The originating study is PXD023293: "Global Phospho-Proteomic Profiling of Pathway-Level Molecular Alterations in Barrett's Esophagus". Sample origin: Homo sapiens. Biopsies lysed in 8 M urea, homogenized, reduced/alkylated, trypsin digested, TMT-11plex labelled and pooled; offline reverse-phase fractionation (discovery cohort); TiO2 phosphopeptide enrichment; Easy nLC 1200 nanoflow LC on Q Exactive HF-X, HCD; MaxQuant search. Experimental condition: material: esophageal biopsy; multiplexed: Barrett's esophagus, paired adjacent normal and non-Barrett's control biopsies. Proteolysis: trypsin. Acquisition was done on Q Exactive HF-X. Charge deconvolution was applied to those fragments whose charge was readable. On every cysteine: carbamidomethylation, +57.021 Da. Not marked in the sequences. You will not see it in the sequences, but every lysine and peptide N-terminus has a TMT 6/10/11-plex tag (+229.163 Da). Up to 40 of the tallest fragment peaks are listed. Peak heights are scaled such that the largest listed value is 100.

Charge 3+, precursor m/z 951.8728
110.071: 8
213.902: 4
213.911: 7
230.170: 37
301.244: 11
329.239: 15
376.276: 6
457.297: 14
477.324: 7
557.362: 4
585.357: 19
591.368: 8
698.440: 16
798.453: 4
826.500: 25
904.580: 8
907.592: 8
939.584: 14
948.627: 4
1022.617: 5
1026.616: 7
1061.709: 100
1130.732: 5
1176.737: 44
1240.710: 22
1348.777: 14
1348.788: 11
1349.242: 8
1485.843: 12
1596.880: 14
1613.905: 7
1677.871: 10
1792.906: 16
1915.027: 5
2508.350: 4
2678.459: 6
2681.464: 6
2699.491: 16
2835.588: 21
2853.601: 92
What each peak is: y1+ 376.276, y2+ 477.324, y3+ 591.368, y4+ 948.627, y5+ 1061.709, y6+ 1176.737, y8+ 1348.788, y9+ 1485.843, y10+ 1613.905, y13+ 1915.027, b1+ 329.239, b2+ 457.297, b3+ 585.357, b4+ 698.440, b5+ 826.500, b6+ 939.584, b7+ 1026.616, b9+ 1240.710, b13+ 1677.871, b14+ 1792.906, y10-NH3+ 1596.880, y10-H2O++ 798.453, y18-NH3+ 2508.350, a1+ 301.244, a3+ 557.362, precursor+ 2853.601, immonium H 110.071, cleaved tag 230.170
Ranked matches:
1. VQQLQISVDQHGDN(deam)LKNTK	0.99
Mods: deamidation on N14 | Formula: C115[13C]12H212N31[15N]3O39 | Calculated mass: 2852.5965 Da | Mass error: +0.0 ppm | Intensity explained: 83% | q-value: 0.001 | Source protein: Keratin, type II cytoskeletal 4 (KRT4, P19013) | Location: 334-352 | Taxon: Homo sapiens | Measured neutral mass: 2852.597 Da | Order taken from the database: V8-D9, G12-D13